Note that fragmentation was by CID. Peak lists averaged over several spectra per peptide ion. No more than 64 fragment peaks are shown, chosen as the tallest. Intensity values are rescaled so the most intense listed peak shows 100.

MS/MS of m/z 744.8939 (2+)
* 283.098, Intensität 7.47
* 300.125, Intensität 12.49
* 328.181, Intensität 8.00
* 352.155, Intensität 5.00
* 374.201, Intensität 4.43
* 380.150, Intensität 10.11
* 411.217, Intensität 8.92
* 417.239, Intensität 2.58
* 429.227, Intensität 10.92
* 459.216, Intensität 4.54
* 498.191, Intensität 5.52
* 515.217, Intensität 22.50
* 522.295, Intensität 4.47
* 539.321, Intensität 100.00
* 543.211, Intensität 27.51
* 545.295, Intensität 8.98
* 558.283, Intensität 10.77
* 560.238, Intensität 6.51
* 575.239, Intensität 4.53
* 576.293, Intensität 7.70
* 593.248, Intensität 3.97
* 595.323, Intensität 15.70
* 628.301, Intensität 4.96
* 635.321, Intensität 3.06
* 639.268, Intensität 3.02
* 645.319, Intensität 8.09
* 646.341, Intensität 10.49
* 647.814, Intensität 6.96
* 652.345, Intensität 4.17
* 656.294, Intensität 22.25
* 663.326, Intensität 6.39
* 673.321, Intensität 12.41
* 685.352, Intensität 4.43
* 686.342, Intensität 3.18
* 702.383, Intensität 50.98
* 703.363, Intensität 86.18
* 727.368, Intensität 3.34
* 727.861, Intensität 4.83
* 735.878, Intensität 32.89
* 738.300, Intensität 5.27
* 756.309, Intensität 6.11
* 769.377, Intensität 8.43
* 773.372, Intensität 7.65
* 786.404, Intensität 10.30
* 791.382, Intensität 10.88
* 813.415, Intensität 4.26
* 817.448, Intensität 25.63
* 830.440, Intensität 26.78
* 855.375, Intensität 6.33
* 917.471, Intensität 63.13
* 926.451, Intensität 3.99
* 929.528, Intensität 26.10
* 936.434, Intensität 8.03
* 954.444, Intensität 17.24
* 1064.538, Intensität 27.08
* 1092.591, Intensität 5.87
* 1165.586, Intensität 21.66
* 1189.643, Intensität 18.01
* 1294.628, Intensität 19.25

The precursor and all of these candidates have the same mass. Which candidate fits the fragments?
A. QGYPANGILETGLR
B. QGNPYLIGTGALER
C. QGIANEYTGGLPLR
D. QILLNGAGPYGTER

QGNPYLIGTGALER, option B.

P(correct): 0.99
Marked peaks:
* 703.363 = y7
* 735.878 = prec-H2O++
* 543.211 = b5-NH3
* 929.528 = y9
* 656.294 = b6-NH3
* 1189.643 = y11
* 595.323 = y11++
* 300.125 = b3
* 673.321 = b6
* 646.341 = y6
* 786.404 = b7
* 380.150 = b4-NH3
* 545.295 = y5
* 769.377 = b7-NH3
* 645.319 = a6
* 283.098 = b3-NH3
* 560.238 = b5
* 1092.591 = y10
* 374.201 = int. PYL
* 685.352 = y7-H2O
* 652.345 = y12++
* 926.451 = b9-H2O
* 686.342 = y7-NH3
* 417.239 = y3